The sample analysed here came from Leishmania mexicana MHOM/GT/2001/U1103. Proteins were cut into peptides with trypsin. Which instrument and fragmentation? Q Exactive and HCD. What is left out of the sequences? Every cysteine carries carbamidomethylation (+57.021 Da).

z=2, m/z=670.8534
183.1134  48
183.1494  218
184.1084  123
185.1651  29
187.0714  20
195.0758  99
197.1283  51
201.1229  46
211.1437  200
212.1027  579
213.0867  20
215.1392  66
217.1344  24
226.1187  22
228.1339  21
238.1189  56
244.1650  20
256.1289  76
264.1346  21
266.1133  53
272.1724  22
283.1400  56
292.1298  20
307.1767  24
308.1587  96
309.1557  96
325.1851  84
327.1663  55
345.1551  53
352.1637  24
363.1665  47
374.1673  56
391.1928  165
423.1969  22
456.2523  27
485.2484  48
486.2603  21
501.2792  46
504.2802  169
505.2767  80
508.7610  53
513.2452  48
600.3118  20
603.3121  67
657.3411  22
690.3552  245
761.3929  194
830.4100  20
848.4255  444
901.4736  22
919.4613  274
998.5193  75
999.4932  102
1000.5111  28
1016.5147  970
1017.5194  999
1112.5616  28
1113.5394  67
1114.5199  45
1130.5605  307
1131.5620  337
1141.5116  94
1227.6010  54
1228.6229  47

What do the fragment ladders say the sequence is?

The precursor at m/z 670.8534, charge 2+, has a neutral mass of 1339.692 Da.

y series, C-terminal residue first, counted from water plus a proton (19.018):
y 391.1928: +372.1750 = tentatively W + W
y 504.2802: +113.0874 = L/I
y 690.3552: +186.0750 = W
y 761.3929: +71.0377 = A
y 848.4255: +87.0326 = S
y 919.4613: +71.0358 = A
y 1016.5147: +97.0534 = P
y 1130.5605: +114.0458 = N
y 1227.6010: +97.0405 = P
Subtracting the last y ion from MH+: 113.10 = L/I

b series, N-terminal end first, starting from the mass of a proton (1.007):
b2 211.1437: +210.1364 = maybe L/I + P; order not shown
b3 325.1851: +114.0414 = N

The steps fix LPNPASAWL[gap 372.1750], where a mass stands for residues that they leave open. Any L could be I.

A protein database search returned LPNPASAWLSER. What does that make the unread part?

SER weighs 372.176, for the gap of 372.1750.
Peptide mass: 1339.688 Da (calculated).

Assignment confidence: 0.99
Fragment ions:
ion	m/z
y9 isotope	1017.5194
y9	1016.5147
int PN	212.1027
y7	848.4255
y10 isotope	1131.5620
y10	1130.5605
y8	919.4613
y5	690.3552
a2	183.1494
b2	211.1437
y6	761.3929
y4	504.2802
y3	391.1928
int PN-CO	184.1084
y9-NH3	999.4932
int PNP	309.1557
b3-NH3	308.1587
b3	325.1851
int PAS	256.1289
y10-NH3	1113.5394
y3-NH3	374.1673
int PAS-H2O	238.1189
int NPA	283.1400
int PASA	327.1663
y11	1227.6010
y9^2+	508.7610
int SAW	345.1551
int PASAW	513.2452
int LS-H2O	183.1134
int LS	201.1229
b3-H2O	307.1767
y7-H2O	830.4100